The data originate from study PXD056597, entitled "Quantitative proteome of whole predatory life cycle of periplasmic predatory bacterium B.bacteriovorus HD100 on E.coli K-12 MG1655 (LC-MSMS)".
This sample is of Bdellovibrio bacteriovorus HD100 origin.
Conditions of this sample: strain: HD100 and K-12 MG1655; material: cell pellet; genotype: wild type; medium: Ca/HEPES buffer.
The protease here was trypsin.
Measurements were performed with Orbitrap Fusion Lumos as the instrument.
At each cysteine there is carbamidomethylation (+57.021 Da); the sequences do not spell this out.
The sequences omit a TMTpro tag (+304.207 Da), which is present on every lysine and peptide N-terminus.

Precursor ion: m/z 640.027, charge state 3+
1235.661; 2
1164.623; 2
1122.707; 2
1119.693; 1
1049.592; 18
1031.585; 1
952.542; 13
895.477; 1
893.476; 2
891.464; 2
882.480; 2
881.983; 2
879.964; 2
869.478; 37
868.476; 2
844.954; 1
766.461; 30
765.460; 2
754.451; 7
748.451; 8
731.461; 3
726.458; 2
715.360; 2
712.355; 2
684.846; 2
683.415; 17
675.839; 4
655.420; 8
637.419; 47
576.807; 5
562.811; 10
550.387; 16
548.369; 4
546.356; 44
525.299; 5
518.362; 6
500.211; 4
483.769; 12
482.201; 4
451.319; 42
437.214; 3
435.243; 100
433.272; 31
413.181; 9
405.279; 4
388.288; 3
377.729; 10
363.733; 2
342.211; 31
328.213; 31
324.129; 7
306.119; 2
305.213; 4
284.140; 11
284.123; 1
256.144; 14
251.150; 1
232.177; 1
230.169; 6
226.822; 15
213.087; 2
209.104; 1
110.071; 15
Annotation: 110.071 immonium H, 209.104 internal HA, 213.087 internal DP, 251.150 internal LH, 256.144 internal PW-CO, 284.123 internal ADP, 284.140 internal PW, 305.213 cleaved tag, 324.129 internal HAD, 342.211 b3^2, 377.729 b4^2, 405.279 a1, 413.181 internal PWE, 433.272 b1, 435.243 b5^2, 437.214 internal LHAD, 451.319 y1, 483.769 b6^2, 500.211 internal PWES, 518.362 a2, 525.299 y6^2, 546.356 b2, 550.387 y2, 576.807 b7^2, 637.419 y3, 655.420 a3, 675.839 b9-H2O^2, 683.415 b3, 684.846 b9^2, 726.458 a4, 748.451 y4-H2O, 754.451 b4, 766.461 y4, 869.478 b5, 952.542 y5, 1031.585 y6-H2O, 1049.592 y6, 1164.623 y7, 1235.661 y8
Top hit: QLHADPWESVK, probability 99%
Modified residues: only the fixed ones | Bonds covered: 10 of 10 | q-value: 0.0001 | Neutral mass: 1917.059 Da